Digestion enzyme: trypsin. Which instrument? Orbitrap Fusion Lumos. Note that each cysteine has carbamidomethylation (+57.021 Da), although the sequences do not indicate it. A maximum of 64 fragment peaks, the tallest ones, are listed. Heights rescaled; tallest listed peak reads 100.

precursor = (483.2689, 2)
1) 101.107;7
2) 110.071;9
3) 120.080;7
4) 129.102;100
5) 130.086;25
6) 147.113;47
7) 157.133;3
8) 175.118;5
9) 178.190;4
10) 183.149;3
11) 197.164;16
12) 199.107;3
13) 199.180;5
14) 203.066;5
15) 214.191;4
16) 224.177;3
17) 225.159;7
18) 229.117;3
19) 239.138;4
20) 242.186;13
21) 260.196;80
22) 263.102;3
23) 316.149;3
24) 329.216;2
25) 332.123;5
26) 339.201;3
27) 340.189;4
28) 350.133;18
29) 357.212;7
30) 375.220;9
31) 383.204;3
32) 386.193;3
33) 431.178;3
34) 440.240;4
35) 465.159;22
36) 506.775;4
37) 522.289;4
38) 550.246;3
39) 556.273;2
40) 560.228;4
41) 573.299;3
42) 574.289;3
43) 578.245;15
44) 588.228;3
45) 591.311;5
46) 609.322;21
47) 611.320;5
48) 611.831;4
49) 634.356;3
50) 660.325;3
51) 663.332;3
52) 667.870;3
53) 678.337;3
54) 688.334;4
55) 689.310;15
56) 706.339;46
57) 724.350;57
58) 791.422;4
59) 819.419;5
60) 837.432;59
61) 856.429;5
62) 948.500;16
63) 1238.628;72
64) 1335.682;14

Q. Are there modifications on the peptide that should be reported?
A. No, none to report.

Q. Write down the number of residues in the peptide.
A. 8 residues long.

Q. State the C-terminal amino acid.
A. That is lysine (K).

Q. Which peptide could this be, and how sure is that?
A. KLDSFDLK
Estimated confidence: confident
Competing matches: none close

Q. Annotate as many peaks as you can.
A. 147.113: y1; 260.196: y2; 375.220: y3; 522.289: y4; 609.322: y5; 724.350: y6; 837.432: y7; 242.186: b2; 357.212: b3; 591.311: b5; 706.339: b6; 819.419: b7; 129.102: y1-H2O; 130.086: y1-NH3; 224.177: b2-H2O; 225.159: b2-NH3; 339.201: b3-H2O; 340.189: b3-NH3; 573.299: b5-H2O; 574.289: b5-NH3; 688.334: b6-H2O; 689.310: b6-NH3; 101.107: a1; 214.191: a2; 329.216: a3; 791.422: a7; 203.066: int DS; 229.117: int LD; 263.102: int FD; 316.149: int LDS; 332.123: int DSF-H2O; 350.133: int DSF; 465.159: int DSFD; 120.080: Imm-F

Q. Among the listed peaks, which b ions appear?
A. b2, b3, b5, b6 and b7.

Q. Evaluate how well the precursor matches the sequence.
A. theoretical_mz=483.2687; error=+0.3 ppm.

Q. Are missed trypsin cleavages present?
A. 1 missed, following K1.